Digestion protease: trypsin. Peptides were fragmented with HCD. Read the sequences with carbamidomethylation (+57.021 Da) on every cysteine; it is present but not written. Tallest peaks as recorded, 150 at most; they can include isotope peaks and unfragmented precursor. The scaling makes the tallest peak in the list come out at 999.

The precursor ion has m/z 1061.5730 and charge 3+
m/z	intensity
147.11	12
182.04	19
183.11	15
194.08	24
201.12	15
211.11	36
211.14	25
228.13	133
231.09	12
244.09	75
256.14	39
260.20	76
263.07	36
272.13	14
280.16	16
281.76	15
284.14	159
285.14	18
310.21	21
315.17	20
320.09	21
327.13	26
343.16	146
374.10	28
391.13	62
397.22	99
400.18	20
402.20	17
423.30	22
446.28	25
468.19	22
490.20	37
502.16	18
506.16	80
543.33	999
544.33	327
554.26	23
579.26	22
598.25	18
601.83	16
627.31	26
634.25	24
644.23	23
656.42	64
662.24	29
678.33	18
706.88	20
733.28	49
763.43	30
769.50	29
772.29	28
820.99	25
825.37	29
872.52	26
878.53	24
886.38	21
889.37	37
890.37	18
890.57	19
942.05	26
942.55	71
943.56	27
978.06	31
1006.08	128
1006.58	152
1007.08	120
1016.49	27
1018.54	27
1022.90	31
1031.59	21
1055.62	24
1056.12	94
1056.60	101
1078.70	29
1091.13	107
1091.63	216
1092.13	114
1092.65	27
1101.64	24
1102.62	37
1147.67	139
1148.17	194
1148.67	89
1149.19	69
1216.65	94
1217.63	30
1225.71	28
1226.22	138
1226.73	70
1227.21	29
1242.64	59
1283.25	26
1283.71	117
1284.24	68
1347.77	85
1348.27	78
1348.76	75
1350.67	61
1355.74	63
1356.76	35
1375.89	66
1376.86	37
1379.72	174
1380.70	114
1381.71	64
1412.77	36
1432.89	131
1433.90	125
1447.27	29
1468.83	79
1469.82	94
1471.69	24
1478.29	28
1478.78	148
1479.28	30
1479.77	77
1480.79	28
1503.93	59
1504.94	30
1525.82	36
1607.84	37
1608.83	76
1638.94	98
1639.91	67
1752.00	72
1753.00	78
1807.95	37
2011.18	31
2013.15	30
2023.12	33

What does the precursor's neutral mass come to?
From (m/z − 1.00728) × 3 we get 3181.697 Da.

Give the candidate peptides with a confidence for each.
VQDM[Oxidation]GADGVIAVGAGAGGHAGPISPLVLIPWLK (99%)

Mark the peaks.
{"147.11": "y1", "183.11": "internal IS-H2O", "201.12": "internal IS", "211.11": "b2-NH3", "211.14": "internal PI", "228.13": "b2", "244.09": "internal QD", "256.14": "internal PW-CO", "260.20": "y2", "263.07": "internal DM[Oxidation]", "272.13": "internal DGV", "284.14": "internal PW", "285.14": "internal PW 13C", "315.17": "a3", "320.09": "internal DM[Oxidation]G", "343.16": "b3", "391.13": "internal QDM[Oxidation]", "397.22": "internal IPW", "423.30": "internal PLVL", "446.28": "y3", "490.20": "b4", "543.33": "y4", "544.33": "y4 13C", "554.26": "b6-CH4SO", "656.42": "y5", "733.28": "b7", "769.50": "y6", "772.29": "b8-H2O", "820.99": "y15++", "825.37": "b9-CH4SO", "889.37": "b9", "942.05": "y19++", "1006.08": "y21++", "1006.58": "y21++ 13C", "1007.08": "y21++ 13C2", "1055.62": "y22++", "1078.70": "y9", "1091.13": "y23++", "1091.63": "y23++ 13C", "1147.67": "y24++", "1148.17": "y24++ 13C", "1148.67": "y24++ 13C2", "1225.71": "y26++", "1375.89": "y12", "1432.89": "y13", "1433.90": "y13 13C", "1478.29": "y31++", "1503.93": "y14", "1504.94": "y14 13C"}